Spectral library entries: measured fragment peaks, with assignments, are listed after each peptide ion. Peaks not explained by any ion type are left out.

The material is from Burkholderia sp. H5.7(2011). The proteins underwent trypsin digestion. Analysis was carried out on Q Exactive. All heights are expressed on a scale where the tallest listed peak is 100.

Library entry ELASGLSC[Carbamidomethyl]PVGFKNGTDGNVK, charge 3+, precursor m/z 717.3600
159.077 = 11.2 (int(AS))
169.133 = 8.3 (int(PV-CO))
171.113 = 7.9 (int(GL))
197.129 = 31.1 (int(PV))
198.087 = 8.3 (int(ASG-H2O))
215.139 = 100.0 (a2)
216.099 = 5.4 (int(ASG))
225.124 = 13.5 (b2-H2O)
243.134 = 35.4 (b2)
246.181 = 7.4 (y2)
248.071 = 10.6 (int(SC[Carbamidomethyl]))
258.145 = 8.9 (int(SGL))
296.161 = 18.2 (b3-H2O)
314.172 = 3.2 (b3)
345.175 = 2.8 (int(SGLS))
357.160 = 3.0 (int(C[Carbamidomethyl]PV))
383.191 = 6.4 (b4-H2O)
417.247 = 18.6 (y4)
440.214 = 8.6 (b5-H2O)
568.787 = 7.5 (y11^2+)
616.284 = 6.3 (y6-NH3)
666.852 = 35.1 (y13^2+)
667.352 = 53.0 (y13^2+ isotope)
690.342 = 7.8 (y7)
738.353 = 6.4 (y14-NH3^2+)
746.864 = 11.7 (y14^2+)
781.865 = 2.8 (y15-NH3^2+)
787.370 = 4.7 (y8-NH3)
790.378 = 22.6 (y15^2+)
804.383 = 16.8 (y8)
846.916 = 6.8 (y16^2+)
867.417 = 2.7 (b17^2+)
875.434 = 14.5 (y17^2+)
910.448 = 9.2 (y18-NH3^2+)
915.447 = 3.0 (y9-NH3)
918.953 = 9.2 (y18^2+)
932.478 = 13.1 (y9)
945.951 = 7.2 (y19-NH3^2+)
954.462 = 10.3 (y19^2+)
1079.538 = 2.8 (y10)
1119.544 = 3.1 (y11-NH3)
1136.575 = 21.0 (y11)
1137.573 = 22.0 (y11 isotope)
1235.645 = 4.7 (y12)
1315.658 = 7.0 (y13-NH3)
1332.686 = 24.4 (y13)
1333.696 = 35.7 (y13 isotope)
Confidence: high

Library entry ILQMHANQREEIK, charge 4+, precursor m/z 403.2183
129.103 = 100.0 (y1-H2O)
130.087 = 43.3 (y1-NH3)
147.113 = 49.2 (y1)
199.181 = 32.5 (a2)
227.176 = 6.3 (b2)
260.198 = 32.1 (y2)
323.146 = 5.8 (int(HAN))
375.533 = 8.5 (y9^3+)
494.265 = 20.4 (y8^2+)
499.594 = 9.5 (y12^3+)
562.799 = 57.9 (y9^2+)
619.796 = 19.0 (y10-NH3^2+)
628.316 = 57.7 (y10^2+)
683.338 = 9.8 (y11-H2O^2+)
683.832 = 28.7 (y11-NH3^2+)
916.488 = 14.4 (y7)
987.524 = 28.1 (y8)
Confidence: high

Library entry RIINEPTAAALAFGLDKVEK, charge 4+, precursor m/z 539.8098
157.133 = 14.2 (int(AL-CO))
171.113 = 9.4 (int(GL))
181.098 = 12.4 (int(PT-H2O))
185.129 = 14.5 (int(AL))
199.108 = 12.1 (int(PT))
214.119 = 13.6 (int(AAA))
228.133 = 3.5 (int(IN))
242.195 = 3.2 (a2)
244.094 = 3.6 (int(NE))
244.129 = 13.3 (int(DK))
256.167 = 16.1 (int(AAL))
258.145 = 8.7 (y2-H2O)
270.144 = 4.0 (int(PTA))
270.193 = 20.0 (b2)
276.160 = 5.1 (y2)
305.172 = 3.7 (b5-NH3^2+)
327.202 = 3.8 (int(AAAL))
341.183 = 7.2 (int(PTAA))
355.283 = 3.9 (a3)
375.226 = 4.0 (y3)
383.276 = 23.0 (b3)
394.729 = 8.1 (y7^2+)
403.730 = 4.1 (b7-H2O^2+)
412.221 = 7.6 (int(PTAAA))
439.250 = 14.5 (b8-H2O^2+)
468.264 = 17.9 (y8^2+)
469.324 = 6.8 (a4)
472.238 = 4.4 (int(DKVE))
474.767 = 27.5 (b9-H2O^2+)
497.321 = 77.0 (b4)
503.317 = 7.7 (y4)
503.780 = 33.9 (y9^2+)
510.285 = 32.5 (b10-H2O^2+)
525.300 = 4.0 (int(PTAAAL))
560.324 = 10.0 (y10^2+)
566.826 = 4.2 (b11-H2O^2+)
567.320 = 3.5 (b11-NH3^2+)
595.840 = 13.0 (y11^2+)
598.368 = 41.1 (a5)
609.338 = 14.0 (b5-NH3)
618.346 = 19.0 (y5)
626.363 = 100.0 (b5)
631.365 = 13.0 (y12^2+)
666.880 = 9.4 (y13^2+)
717.400 = 7.3 (y14^2+)
731.430 = 14.2 (y6)
765.927 = 10.2 (y15^2+)
788.453 = 55.5 (y7)
806.449 = 11.5 (b7-H2O)
824.464 = 7.4 (b7)
878.464 = 3.7 (b8-NH3)
935.520 = 44.5 (y8)
1006.560 = 40.6 (y9)
1019.576 = 12.7 (b10-H2O)
1119.633 = 11.3 (y10)
1190.670 = 7.6 (y11)
Confidence: high